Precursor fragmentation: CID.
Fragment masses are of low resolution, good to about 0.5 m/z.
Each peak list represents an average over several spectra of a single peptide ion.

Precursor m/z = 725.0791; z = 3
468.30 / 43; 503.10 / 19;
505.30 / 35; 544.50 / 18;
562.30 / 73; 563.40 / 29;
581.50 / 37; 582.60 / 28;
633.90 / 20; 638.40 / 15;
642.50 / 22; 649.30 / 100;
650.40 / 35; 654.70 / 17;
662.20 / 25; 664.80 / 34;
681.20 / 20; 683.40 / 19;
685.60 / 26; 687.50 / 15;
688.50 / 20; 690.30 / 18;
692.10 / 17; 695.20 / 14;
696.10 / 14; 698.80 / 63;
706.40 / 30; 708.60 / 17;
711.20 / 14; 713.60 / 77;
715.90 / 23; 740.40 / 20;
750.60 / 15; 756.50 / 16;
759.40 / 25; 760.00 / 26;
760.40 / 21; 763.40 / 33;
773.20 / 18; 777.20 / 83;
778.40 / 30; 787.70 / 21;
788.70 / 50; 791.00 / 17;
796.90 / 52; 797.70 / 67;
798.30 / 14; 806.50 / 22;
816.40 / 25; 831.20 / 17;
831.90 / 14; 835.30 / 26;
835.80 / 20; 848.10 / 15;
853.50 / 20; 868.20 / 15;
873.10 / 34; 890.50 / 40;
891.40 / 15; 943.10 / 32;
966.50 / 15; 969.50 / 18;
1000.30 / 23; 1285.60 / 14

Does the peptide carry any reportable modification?
None.

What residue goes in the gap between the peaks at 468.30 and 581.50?
The residue mass of leucine or isoleucine (L/I) is 113.08, which matches the gap of 113.20.

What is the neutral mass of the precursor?
The m/z less the proton mass (1.00728), all multiplied by 3, is 2172.215 Da.

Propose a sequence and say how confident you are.
LKLLLPYLESLLQSGSQDR [confident]

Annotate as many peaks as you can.
468.30 b4 | 505.30 y4 | 562.30 y5 | 563.40 y5 13C | 581.50 b5 | 642.50 b11^2 | 649.30 y6 | 650.40 y6 13C | 698.80 b12^2 | 759.40 y7-18 | 763.40 b13^2 | 777.20 y7 | 796.90 y14^2 | 806.50 b14^2 | 835.30 b15^2 | 853.50 y15^2 | 890.50 y8 | 891.40 y8 13C | 966.50 y17^2 | 1000.30 b18^2

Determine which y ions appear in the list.
y4, y5, y6, y7, y8, y14, y15 and y17.